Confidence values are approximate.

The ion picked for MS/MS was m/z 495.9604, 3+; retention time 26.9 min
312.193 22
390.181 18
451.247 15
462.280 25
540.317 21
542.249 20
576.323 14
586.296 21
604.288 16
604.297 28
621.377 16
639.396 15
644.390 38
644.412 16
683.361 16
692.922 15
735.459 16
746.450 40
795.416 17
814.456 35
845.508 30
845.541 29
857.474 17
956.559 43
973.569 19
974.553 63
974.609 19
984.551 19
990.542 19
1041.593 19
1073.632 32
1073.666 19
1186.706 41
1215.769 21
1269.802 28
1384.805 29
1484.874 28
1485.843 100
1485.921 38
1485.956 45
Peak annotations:
746.450  y7
845.508  y8 +V
974.553  y9 +E
1073.632  y10 +V
1186.706  y11 +L
644.390  y12(2+) +T
1384.805  y13 +P
692.922  y13(2+)
462.280  y13(3+)
956.559  y9-18
1485.843  precursor
312.193  internal PTL
Putative IDs:
1) TPTLVEVSRSLGKV [0.99]
Modified residues: none
Matched intensity: 44%
Backbone bonds with an ion: 7 of 13
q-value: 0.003
Organism: Bos taurus
Measured neutral mass: 1484.859 Da
Order not shown by the fragments: S8-V14

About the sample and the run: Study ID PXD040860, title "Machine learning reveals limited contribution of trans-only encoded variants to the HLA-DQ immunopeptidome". Biological source: Homo sapiens. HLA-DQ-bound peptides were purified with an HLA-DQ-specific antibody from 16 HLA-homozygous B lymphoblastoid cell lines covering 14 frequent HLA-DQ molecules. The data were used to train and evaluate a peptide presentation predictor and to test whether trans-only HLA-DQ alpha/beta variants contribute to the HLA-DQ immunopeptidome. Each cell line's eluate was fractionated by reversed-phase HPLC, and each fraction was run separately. Recorded for this sample: run type: fraction series; strain: IHW09043; material: HLA-homozygous B lymphoblastoid cells; medium: RPMI with 15% fetal bovine serum and sodium pyruvate; extract: HLA-DQ-bound peptides (SPVL3 antibody affinity eluate); fraction: RP-HPLC fraction 23. Data were acquired on peptides that had not been treated with a protease. Spectrometer: TripleTOF 5600.